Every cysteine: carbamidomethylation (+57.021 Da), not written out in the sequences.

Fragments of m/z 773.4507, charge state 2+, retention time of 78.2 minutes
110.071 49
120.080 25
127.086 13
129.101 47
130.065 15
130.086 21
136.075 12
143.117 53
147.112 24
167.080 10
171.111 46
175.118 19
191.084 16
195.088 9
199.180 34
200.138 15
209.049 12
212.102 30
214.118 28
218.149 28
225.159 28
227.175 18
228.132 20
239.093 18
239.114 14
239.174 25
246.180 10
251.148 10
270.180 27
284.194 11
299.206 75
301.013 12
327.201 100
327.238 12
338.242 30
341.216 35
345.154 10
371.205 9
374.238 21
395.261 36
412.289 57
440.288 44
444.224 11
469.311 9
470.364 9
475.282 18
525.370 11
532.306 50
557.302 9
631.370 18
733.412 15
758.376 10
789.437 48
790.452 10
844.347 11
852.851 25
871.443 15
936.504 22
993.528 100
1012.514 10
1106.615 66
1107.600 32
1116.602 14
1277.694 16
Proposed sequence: IGVGIIGFGTVGTGVAK
Chance of being right: 99%
Alternative assignments: nothing close
Modifications: none
Chemical formula: C71H120N18O20
Calculated mass: 1544.8926 Da
Mass error: -3.7 ppm
Matched intensity: 63%
Bonds covered: 13 of 16
Protein: Homoserine dehydrogenase (hom, A0A0K2GJN8)
Species: Nitrospira moscoviensis
Measured neutral mass: 1544.887 Da
Matched peaks:
110.071 49 none
120.080 25 immonium F
127.086 13 none
129.101 47 y_1-H2O
130.065 15 none
130.086 21 y_1-NH3
136.075 12 none
143.117 53 a_2
147.112 24 y_1
167.080 10 none
171.111 46 b_2
175.118 19 none
191.084 16 none
195.088 9 none
199.180 34 int II-CO
200.138 15 y_2-H2O
209.049 12 none
212.102 30 none
214.118 28 int GVG
218.149 28 y_2
225.159 28 none
227.175 18 int II
228.132 20 int GVA
239.093 18 none
239.114 14 none
239.174 25 none
246.180 10 none
251.148 10 none
270.180 27 b_3
284.194 11 int GII
299.206 75 y_3-H2O
301.013 12 none
327.201 100 b_4
327.238 12 none
338.242 30 none
341.216 35 int GIIG
345.154 10 none
371.205 9 none
374.238 21 y_4
395.261 36 none
412.289 57 a_5
440.288 44 b_5
444.224 11 none
469.311 9 none
470.364 9 none
475.282 18 y_5
525.370 11 none
532.306 50 y_6
557.302 9 none
631.370 18 y_7
733.412 15 none
758.376 10 none
789.437 48 y_9
790.452 10 none
844.347 11 none
852.851 25 none
871.443 15 none
936.504 22 y_10
993.528 100 y_11
1012.514 10 none
1106.615 66 y_12
1107.600 32 none
1116.602 14 none
1277.694 16 none

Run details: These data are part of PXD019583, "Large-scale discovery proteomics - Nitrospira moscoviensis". Sample source (organism): Nitrospira moscoviensis. enzyme=trypsin. Acquisition instrument: Q Exactive.